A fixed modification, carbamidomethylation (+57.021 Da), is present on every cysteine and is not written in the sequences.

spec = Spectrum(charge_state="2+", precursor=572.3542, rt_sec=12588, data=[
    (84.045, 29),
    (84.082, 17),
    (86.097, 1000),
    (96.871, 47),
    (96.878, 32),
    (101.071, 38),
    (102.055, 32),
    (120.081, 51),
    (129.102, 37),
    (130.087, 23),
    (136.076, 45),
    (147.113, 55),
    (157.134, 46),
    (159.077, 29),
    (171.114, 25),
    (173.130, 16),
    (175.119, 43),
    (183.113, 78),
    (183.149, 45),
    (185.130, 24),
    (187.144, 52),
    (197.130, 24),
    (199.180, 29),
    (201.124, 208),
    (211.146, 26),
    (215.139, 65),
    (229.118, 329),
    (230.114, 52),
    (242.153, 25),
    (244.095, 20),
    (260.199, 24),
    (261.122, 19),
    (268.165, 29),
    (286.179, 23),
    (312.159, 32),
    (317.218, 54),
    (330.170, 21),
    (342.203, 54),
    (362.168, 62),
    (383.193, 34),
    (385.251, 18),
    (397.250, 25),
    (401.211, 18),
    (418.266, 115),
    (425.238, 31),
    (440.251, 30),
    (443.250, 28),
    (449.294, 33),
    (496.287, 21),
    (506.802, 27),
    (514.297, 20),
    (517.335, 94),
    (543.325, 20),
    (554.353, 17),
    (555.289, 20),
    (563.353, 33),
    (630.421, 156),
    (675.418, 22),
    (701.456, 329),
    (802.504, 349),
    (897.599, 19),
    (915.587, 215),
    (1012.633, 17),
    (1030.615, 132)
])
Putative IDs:
1) LDLTALVTGLK | 99%
Intensity explained: 77%
Residues the ladder does not order: none
Assignments:
  84.08 K-NH3 immonium
  86.10 L/I immonium
  129.10 y1-H2O+
  130.09 y1-NH3+
  147.11 y1+
  157.13 int. AL-CO
  159.08 int. TG
  171.11 int. GL
  185.13 int. AL
  187.14 int. LT-CO
  197.13 int. LT-H2O
  201.12 a2+
  215.14 int. LT
  229.12 b2+
  260.20 y2+
  317.22 y3+
  342.20 b3+
  418.27 y4+
  425.24 b4-H2O+
  443.25 b4+
  449.29 y9-H2O++
  506.80 y10-H2O++
  517.34 y5+
  563.35 parent-H2O++
  630.42 y6+
  701.46 y7+
  802.50 y8+
  915.59 y9+
  1030.62 y10+

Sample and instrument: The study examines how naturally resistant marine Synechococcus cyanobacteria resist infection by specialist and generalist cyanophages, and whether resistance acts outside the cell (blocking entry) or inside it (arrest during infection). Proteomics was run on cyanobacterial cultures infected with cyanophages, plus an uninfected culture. The sample: organism: Synechococcus; treatment: cyanophage infection. Peptides were produced with trypsin as the protease. Data were collected with HCD fragmentation on Q Exactive.